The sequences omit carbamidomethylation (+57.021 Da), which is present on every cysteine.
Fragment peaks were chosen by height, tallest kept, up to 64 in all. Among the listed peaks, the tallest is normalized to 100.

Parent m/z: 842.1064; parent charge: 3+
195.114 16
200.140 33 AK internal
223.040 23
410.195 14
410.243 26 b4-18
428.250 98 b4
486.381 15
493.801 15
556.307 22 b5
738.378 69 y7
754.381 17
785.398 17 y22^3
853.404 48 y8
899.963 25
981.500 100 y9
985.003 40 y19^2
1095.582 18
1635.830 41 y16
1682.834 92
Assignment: VAKEQGLYGAGQDLLKDSFSGNVK
Chance of being right: 0.90
Share of listed intensity explained: 68%; Cleavages seen: 7 of 23; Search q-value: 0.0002; Taxon: Nitrososphaera viennensis; Order not shown by the fragments: V1-A2, K3-E4, G6-Y8, G9-L15, S18-K24

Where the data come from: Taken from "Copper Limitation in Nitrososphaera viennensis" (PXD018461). Species: Nitrososphaera viennensis EN76. Sample conditions: strain: EN76; material: cells; treatment: copper limitation (TETA chelator); time: 13 days; extract: TRIzol protein extract. The peptides result from digestion with trypsin. The spectra were recorded on Q Exactive Plus. These are deconvoluted peaks, so an ion of higher charge, the precursor included, can appear at its 1+ m/z.